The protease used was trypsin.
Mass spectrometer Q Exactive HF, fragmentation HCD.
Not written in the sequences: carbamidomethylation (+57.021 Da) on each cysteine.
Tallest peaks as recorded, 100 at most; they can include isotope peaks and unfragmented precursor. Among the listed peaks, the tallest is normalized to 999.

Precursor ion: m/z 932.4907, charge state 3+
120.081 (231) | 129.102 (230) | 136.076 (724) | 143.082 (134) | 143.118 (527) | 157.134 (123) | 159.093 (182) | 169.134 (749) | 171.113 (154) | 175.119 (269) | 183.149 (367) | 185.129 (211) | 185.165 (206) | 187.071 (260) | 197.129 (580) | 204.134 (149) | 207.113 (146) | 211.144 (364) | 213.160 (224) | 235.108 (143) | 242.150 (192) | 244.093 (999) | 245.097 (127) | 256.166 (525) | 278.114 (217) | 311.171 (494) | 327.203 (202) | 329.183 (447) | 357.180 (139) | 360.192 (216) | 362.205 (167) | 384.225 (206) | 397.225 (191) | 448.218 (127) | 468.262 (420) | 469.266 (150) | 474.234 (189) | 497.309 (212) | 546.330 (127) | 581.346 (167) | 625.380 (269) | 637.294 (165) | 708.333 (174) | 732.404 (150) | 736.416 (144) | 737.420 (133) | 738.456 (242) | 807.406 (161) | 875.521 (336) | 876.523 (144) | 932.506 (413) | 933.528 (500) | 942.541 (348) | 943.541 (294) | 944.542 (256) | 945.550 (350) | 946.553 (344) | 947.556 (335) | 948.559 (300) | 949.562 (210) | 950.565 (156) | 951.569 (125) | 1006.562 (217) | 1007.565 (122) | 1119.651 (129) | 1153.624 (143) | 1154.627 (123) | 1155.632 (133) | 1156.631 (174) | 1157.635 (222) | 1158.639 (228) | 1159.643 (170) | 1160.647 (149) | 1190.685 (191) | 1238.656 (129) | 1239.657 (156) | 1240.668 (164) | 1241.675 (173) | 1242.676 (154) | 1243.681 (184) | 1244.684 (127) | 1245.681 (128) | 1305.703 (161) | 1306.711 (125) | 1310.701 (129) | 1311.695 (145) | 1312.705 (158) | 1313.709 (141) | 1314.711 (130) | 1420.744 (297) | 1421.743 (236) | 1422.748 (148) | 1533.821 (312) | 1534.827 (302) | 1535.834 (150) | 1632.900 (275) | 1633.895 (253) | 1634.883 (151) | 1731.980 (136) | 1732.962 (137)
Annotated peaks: y1 (175.119); y5 (625.380); y6 (738.456); y7 (875.521); y8 (1006.562); y9 (1119.651); y10 (1190.685); y11 (1305.703); y12 (1420.744); y13 (1533.821); y14 (1632.900); y15 (1731.980); b2 (187.071); b3 (244.093); b4 (357.180); a4 (329.183); PVY internal (360.192); NYAV internal (448.218); PVYN internal (474.234); PVYNYA internal (708.333); imm(Y) (136.076); b3 isotope (245.097); y7 isotope (876.523); y8 isotope (1007.565); y11 isotope (1306.711); y12 isotope (1421.743); y12 2nd isotope (1422.748); y13 isotope (1534.827); y13 2nd isotope (1535.834); y14 isotope (1633.895)
First choice: ADGIPVYNYAVVIDDALMHITHVIR - near certain
PTMs: none | Precursor mass error: +0.9 ppm | Order not shown by the fragments: A1-D2, P5-A10, T21-I24